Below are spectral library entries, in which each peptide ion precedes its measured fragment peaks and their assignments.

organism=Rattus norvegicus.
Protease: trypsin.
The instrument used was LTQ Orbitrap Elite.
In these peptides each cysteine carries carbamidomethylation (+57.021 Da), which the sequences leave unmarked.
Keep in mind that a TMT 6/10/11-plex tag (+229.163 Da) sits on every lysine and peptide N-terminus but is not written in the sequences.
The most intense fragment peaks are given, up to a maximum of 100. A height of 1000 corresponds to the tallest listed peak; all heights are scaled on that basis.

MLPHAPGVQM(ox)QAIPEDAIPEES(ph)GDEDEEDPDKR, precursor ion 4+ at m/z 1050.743
-----
110.072 (83) (imm. H)
155.082 (81) (int(PG))
175.120 (209) (y1)
199.109 (88) (int(PE-CO))
226.156 (59)
227.104 (189) (int(PE))
230.171 (250) (cleaved tag)
254.151 (61) (int(PGV))
266.693 (485) (y2^2)
276.103 (106) (int(QM(ox)))
340.710 (71)
342.131 (452) (int(PED))
347.140 (108) (int(M(ox)QA))
354.708 (141) (b4^2)
356.148 (68) (int(PEE))
358.231 (90)
361.213 (157) (b1)
372.734 (416) (y4^2)
376.277 (79)
382.210 (172) (int(PGVQ))
385.174 (102)
390.228 (144) (b5^2)
413.169 (978) (int(PEDA))
465.247 (76)
467.265 (118) (b7^2)
471.315 (76)
474.297 (586) (b2)
498.259 (357)
502.802 (152)
516.799 (163) (b8^2)
526.253 (284) (int(PEDAI))
529.245 (66) (int(PGVQM(ox)))
532.380 (636) (y2)
559.290 (113) (y7^2)
566.831 (77)
570.384 (103)
571.351 (68) (b3)
580.829 (362) (b9^2)
597.219 (61)
601.347 (56)
622.348 (131)
630.864 (60)
631.362 (64)
654.347 (234) (b10^2)
657.306 (97) (int(PGVQM(ox)Q))
662.862 (153)
664.343 (95)
672.378 (78)
680.417 (173) (a4)
681.329 (68) (y9^2)
681.826 (100) (y9^2 M+1)
684.389 (58)
686.377 (242)
704.378 (174)
708.411 (582) (b4)
718.377 (546) (b11^2)
721.896 (406)
728.344 (177)
739.899 (128)
743.456 (73)
744.461 (1000) (y4)
745.384 (63) (b12-NH3^2)
751.452 (218) (a5)
753.896 (821) (b12^2)
760.878 (110)
767.353 (115) (y11^2)
778.442 (129)
779.448 (893) (b5)
796.452 (69)
796.947 (76)
810.436 (169) (b13^2)
841.286 (90)
841.427 (74)
859.484 (56) (y5)
866.383 (73) (y13-H3PO4^2)
866.879 (89) (y13-H3PO4^2 M+1)
970.427 (94)
979.432 (912) (y15-H3PO4^2)
988.938 (84)
1004.595 (80) (a8)
1028.420 (156) (y15^2)
1032.594 (122) (b8)
1036.472 (76)
1071.490 (71) (y17-H3PO4^2)
1071.996 (103) (y17-H3PO4^2 M+1)
1117.572 (124) (y7)
1160.654 (90) (b9)
1214.403 (203)
1233.051 (64)
1242.056 (443) (y20-H3PO4^2)
1251.559 (60)
1275.694 (183)
1312.383 (68)
1361.636 (58) (y9)
1362.630 (68) (b23^2)
1426.480 (74)
1442.785 (59) (b12-CH4SO)
1531.712 (75)
1619.867 (63) (b13)
1957.857 (312) (y15-H3PO4)
-----
Confidence: secure